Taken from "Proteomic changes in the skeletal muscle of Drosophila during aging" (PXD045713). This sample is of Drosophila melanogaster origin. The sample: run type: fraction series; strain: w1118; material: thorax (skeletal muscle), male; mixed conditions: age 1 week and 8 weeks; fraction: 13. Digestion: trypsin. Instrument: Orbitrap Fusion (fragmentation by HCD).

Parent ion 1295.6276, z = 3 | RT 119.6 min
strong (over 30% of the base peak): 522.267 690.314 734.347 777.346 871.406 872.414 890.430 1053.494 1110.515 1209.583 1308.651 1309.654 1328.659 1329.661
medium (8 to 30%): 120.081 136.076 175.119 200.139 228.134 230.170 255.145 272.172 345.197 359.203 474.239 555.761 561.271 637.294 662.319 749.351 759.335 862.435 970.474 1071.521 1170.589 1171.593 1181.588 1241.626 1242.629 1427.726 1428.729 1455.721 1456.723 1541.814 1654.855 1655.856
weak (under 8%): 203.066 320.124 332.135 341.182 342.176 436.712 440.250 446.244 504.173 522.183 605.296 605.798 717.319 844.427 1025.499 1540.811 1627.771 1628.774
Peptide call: (tmt)-DESESIYGVVFGDSDSSNINLVSAVTVHPDYSPR (99%)
Mods: a TMT 6/10/11-plex tag on the N-terminus
Theoretical neutral mass: 3883.8591 Da
Mass error: +0.5 ppm
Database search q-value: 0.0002
Neutral mass: 3883.861 Da
Order taken from the database: G12-D13, S14-I19
Interpreted peaks: immonium F = 120.081; immonium Y = 136.076; y1 = 175.119; int. NI-CO = 200.139; int. DS = 203.066; int. NI = 228.134; intact tag = 230.170; y2-NH3 = 255.145; y2 = 272.172; int. FGD = 320.124; y3-NH3 = 342.176; b1 = 345.197; y3 = 359.203; a2 = 446.244; b2 = 474.239; y4 = 522.267; b3 = 561.271; y5 = 637.294; a4 = 662.319; b4 = 690.314; y6-NH3 = 717.319; y6 = 734.347; a5 = 749.351; b5-H2O = 759.335; b5 = 777.346; a6 = 862.435; y7 = 871.406; b6-H2O = 872.414; b6 = 890.430; y8 = 970.474; a7 = 1025.499; b7 = 1053.494; y9 = 1071.521; b8 = 1110.515; y10 = 1170.589; y10 iso1 = 1171.593; a9 = 1181.588; b9 = 1209.583; y11 = 1241.626; y11 iso1 = 1242.629; b10 = 1308.651; b10 iso1 = 1309.654; y12 = 1328.659; y12 iso1 = 1329.661; y13 = 1427.726; y13 iso1 = 1428.729; b11 = 1455.721; b11 iso1 = 1456.723; y14 = 1540.811; y14 iso1 = 1541.814; b13 = 1627.771; b13 iso1 = 1628.774; y15 = 1654.855; y15 iso1 = 1655.856